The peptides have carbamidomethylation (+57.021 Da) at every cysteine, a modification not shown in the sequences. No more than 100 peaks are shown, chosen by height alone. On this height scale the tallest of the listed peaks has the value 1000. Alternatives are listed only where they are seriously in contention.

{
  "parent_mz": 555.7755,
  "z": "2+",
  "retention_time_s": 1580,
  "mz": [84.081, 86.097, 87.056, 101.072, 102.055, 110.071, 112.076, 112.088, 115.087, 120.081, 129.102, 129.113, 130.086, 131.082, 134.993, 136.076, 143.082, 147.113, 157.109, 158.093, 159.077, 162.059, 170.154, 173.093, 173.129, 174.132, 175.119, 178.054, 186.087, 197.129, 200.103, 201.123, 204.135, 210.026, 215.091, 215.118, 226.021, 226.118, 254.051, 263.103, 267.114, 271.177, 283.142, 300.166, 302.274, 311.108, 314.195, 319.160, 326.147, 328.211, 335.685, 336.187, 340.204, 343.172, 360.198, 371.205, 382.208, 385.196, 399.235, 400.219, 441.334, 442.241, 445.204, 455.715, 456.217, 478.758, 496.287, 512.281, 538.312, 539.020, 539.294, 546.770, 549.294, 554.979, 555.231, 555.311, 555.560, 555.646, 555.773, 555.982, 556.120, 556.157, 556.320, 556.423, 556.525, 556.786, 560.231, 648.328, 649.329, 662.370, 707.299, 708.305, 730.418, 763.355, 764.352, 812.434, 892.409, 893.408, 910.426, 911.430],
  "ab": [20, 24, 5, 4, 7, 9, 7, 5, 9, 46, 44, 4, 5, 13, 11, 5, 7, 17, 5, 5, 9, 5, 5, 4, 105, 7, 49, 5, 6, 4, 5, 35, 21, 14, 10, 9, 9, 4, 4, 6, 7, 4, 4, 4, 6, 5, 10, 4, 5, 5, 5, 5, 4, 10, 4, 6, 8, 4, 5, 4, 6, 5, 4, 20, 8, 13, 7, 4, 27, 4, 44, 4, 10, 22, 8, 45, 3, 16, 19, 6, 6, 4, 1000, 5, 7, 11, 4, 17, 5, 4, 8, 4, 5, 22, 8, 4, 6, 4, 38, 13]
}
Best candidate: SLFDSNKDGK [0.99]
Molecular formula: C47H75N13O18; Monoisotopic mass: 1109.5353 Da; Protein's organism: Ectocarpus siliculosus; Order not fixed by the main ion series: S1-L2, S5-K7
Peak annotations: 84.081 -> imm(K-NH3) | 86.097 -> imm(L/I) | 87.056 -> imm(N) | 120.081 -> imm(F) | 129.102 -> y1-H2O | 130.086 -> y1-NH3 | 147.113 -> y1 | 173.129 -> a2 | 174.132 -> a2 iso1 | 201.123 -> b2 | 204.135 -> y2 | 319.160 -> y3 | 445.204 -> b4-H2O | 455.715 -> y8++ | 456.217 -> y8++ iso1 | 546.770 -> prec-H2O++ | 555.773 -> prec++ | 648.328 -> y6 | 649.329 -> y6 iso1 | 763.355 -> y7 | 764.352 -> y7 iso1 | 892.409 -> y8-H2O | 893.408 -> y8-H2O iso1 | 910.426 -> y8 | 911.430 -> y8 iso1

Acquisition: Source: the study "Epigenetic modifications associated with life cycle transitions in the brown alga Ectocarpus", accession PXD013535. Taxon: Ectocarpus siliculosus. Experimental condition: strain: Ec32; material: histones from isolated nuclei; extract: acid-extracted histones, SDS-PAGE gel band, protease digest. The digestion used trypsin. Run on Q Exactive HF-X, fragmented with HCD.